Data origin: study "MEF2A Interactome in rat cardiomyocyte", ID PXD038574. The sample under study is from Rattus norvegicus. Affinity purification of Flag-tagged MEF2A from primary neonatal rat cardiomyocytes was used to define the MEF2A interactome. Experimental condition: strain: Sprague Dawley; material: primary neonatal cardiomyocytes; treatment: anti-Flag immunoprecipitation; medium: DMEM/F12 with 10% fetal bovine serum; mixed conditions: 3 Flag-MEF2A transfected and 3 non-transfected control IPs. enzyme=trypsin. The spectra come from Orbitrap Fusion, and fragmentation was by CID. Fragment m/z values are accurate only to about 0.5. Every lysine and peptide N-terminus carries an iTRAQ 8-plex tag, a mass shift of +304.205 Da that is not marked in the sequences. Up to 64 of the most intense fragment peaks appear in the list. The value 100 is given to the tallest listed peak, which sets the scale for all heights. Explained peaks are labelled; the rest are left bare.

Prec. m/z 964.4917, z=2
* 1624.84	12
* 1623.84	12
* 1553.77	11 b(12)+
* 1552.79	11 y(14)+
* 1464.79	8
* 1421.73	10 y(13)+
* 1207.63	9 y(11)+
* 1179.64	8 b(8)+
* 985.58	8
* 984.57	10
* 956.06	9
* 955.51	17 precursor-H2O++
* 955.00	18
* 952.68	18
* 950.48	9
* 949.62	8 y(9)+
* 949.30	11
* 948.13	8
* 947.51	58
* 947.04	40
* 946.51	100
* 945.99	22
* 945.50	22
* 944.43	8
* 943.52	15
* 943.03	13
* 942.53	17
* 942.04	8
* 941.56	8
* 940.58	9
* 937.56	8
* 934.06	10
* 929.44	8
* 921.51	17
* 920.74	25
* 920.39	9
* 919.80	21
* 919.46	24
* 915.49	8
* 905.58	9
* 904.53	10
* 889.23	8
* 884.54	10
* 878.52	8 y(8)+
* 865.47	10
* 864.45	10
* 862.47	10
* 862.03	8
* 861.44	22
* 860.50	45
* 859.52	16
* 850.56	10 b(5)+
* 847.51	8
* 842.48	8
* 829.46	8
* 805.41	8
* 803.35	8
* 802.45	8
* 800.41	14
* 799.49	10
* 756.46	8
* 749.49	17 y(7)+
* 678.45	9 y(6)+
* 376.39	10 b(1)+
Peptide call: AMTLEEAEAFVGAER, very high, 99%
Modified residues: only the fixed ones; Chemical formula: C76[13C]7H134N21[15N]O28S; Explained intensity: 14%; Bonds covered: 9 of 14; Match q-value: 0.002; Protein: Plexin-B2 (Plxnb2, A6K7K6)